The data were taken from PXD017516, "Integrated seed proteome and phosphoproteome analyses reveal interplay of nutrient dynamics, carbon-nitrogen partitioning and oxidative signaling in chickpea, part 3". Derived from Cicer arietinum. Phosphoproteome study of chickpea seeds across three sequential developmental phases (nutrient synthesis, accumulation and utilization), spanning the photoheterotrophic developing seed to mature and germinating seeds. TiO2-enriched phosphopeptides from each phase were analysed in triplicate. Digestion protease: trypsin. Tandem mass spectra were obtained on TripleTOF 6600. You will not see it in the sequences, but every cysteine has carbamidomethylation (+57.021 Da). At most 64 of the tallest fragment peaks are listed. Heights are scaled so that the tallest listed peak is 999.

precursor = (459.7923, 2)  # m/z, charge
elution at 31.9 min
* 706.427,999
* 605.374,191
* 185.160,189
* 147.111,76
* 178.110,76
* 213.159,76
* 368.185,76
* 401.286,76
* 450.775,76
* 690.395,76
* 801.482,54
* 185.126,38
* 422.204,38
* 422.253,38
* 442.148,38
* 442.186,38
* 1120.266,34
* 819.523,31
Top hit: VITGFLLR
Match confidence: confident, 98%
Modifications: none | Elemental formula: C44H75N11O10 | Calculated monoisotopic mass: 917.5698 Da | Precursor error: +0.2 ppm | Intensity explained: 61% | Source protein: CCA tRNA nucleotidyltransferase 2 (LOC101495220, A0A1S2XYA2) | Protein's organism: Cicer arietinum | Residues whose order the peaks leave open: V1-I2, G4-F5, L6-R8
Ions assigned:
y3	401.286
y5	605.374
y6	706.427
b2	213.159